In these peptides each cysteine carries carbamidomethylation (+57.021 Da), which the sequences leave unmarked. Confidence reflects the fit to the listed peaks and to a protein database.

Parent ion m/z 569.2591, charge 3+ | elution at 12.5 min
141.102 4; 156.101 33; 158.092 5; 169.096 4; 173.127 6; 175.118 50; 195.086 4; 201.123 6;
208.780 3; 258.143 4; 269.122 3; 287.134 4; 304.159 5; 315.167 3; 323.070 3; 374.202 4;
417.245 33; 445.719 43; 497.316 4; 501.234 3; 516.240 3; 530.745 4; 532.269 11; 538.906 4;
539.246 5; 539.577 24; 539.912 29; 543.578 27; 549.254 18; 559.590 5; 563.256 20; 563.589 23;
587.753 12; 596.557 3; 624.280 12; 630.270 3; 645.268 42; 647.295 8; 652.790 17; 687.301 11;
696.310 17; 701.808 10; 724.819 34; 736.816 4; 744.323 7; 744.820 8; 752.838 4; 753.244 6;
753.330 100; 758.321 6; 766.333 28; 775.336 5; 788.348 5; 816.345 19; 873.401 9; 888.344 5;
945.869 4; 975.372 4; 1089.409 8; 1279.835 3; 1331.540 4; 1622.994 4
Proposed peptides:
#1 K(+72.02)GGSGGGGGESRDDIER, probability 75%
Assignments:
mz,ion
175.118,y1 +R
304.159,y2 +E
417.245,y3 +I
532.269,y4 +D
647.295,y5 +D
445.719,y7^2 +SR
624.280,y12^2
652.790,y13^2 +G
696.310,y14^2 +S
724.819,y15^2 +G
753.330,y16^2 +G
258.143,b2 +K(+72.02)G
315.167,b3 +G
516.240,b6 +SGG
287.134,b7^2 +G
687.301,b9 +GG
816.345,b10 +E
587.753,b13^2 +SRD
645.268,b14^2 +D
701.808,b15^2 +I
766.333,b16^2 +E
158.092,y1-NH3
630.270,y5-NH3
873.401,y7-NH3
501.234,y8-H2O^2
744.323,y16-H2O^2
744.820,y16-NH3^2
173.127,a1
788.348,a10
563.256,prec-H2O^3
563.589,prec-NH3^3

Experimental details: Source organism: Nitrososphaera viennensis EN76. Experimental condition: strain: EN76; material: membrane protein complex (ammonia monooxygenase band); treatment: DSSO cross-linking; medium: freshwater medium with ammonium chloride and pyruvate, continuous culture; extract: DDM membrane extract, BN-PAGE band 7. Proteolysis: trypsin. Precursors were fragmented using HCD; instrument: Q Exactive HF.